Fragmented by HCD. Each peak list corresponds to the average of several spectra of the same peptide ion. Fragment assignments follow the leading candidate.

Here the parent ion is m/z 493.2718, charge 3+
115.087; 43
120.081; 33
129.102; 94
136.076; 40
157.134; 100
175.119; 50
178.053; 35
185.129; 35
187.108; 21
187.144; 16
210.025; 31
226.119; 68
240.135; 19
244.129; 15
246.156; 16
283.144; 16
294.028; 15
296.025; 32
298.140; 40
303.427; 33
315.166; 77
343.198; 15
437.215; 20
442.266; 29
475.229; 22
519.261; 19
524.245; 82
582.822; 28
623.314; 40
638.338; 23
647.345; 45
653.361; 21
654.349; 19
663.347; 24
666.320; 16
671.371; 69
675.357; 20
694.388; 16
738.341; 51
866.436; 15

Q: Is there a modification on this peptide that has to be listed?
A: No, nothing to report.

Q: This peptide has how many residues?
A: Peptide length = 13 residues.

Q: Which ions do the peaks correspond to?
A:
| m/z | ion |
|---|---|
| 175.119 | y1 |
| 437.215 | y3 |
| 524.245 | y4 |
| 623.314 | y5 |
| 738.341 | y6 |
| 866.436 | y7 |
| 582.822 | y10^2 |
| 647.345 | y11^2 |
| 185.129 | b2 |
| 442.266 | b4 |
| 638.338 | y11-H2O^2 |
| 157.134 | a2 |
| 315.166 | internal EKG |
| 343.198 | internal KDV |
| 120.081 | immonium F |

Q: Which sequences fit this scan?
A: ALEKGIKDVSFDR - 0.99

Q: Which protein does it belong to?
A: Large ribosomal subunit protein uL18 (rplR, P0C018), residues 82 to 94.